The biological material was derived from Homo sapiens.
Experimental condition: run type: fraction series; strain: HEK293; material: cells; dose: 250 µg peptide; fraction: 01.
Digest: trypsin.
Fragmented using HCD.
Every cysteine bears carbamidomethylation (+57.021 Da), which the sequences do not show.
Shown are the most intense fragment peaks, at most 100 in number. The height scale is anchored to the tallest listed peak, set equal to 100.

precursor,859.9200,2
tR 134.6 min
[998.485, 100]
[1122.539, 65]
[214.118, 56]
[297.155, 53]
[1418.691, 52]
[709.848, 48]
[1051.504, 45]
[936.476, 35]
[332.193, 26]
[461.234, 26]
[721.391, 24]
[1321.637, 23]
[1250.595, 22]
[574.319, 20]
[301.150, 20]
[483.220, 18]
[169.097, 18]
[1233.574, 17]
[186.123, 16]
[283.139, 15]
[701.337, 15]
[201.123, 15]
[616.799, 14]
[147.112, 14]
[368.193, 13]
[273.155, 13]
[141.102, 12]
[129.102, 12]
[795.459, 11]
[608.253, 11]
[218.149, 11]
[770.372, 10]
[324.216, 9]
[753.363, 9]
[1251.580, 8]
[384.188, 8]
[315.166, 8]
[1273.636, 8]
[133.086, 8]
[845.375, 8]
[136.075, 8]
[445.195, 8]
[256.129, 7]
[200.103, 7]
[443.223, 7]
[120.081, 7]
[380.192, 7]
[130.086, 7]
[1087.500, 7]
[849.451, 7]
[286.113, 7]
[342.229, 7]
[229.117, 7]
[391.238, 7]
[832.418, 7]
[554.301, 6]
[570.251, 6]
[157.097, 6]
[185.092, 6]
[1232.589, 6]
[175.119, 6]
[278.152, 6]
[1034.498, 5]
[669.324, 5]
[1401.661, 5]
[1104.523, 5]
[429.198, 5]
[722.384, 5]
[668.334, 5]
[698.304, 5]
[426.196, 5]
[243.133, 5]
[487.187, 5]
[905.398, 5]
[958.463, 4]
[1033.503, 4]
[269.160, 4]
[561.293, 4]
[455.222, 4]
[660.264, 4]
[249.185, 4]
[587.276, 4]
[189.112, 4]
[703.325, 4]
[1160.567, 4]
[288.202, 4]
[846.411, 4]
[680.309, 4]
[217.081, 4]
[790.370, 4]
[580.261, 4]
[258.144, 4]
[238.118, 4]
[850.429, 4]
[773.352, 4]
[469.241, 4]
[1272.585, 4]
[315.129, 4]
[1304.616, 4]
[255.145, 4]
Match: [Carbamyl]-GLSPAQADSQFLENAK (confidence 99%)
PTMs: carbamylation on the N-terminus | Precursor error: -1.0 ppm | Share of listed intensity explained: 70% | Organism: Homo sapiens | Measured neutral mass: 1717.825 Da | Order taken from the database: G1-L2
Fragment ions:
120.081  imm. F
129.102  y1-H2O
130.086  y1-NH3
141.102  int. PA-CO
147.112  y1
157.097  int. SP-CO
169.097  int. PA
185.092  int. SP
186.123  a2
200.103  int. AQ
201.123  y2-NH3
214.118  b2
218.149  y2
238.118  int. SPA-H2O
243.133  int. LE
256.129  int. SPA
273.155  a3
283.139  b3-H2O
297.155  int. PAQ
301.150  b3
315.129  int. QAD
315.166  y3-NH3
332.193  y3
368.193  int. PAQA
380.192  b4-H2O
384.188  int. SPAQ
443.223  y4-H2O
461.234  y4
469.241  b5
483.220  int. PAQAD
570.251  int. PAQADS
574.319  y5
616.799  y11-H2O^2
668.334  b7
701.337  y13-NH3^2
709.848  y13^2
721.391  y6
753.363  y14^2
832.418  y7-NH3
849.451  y7
936.476  y8
1051.504  y9
1104.523  y10-H2O
1122.539  y10
1232.589  y11-H2O
1233.574  y11-NH3
1250.595  y11
1304.616  y12-NH3
1321.637  y12
1401.661  y13-NH3
1418.691  y13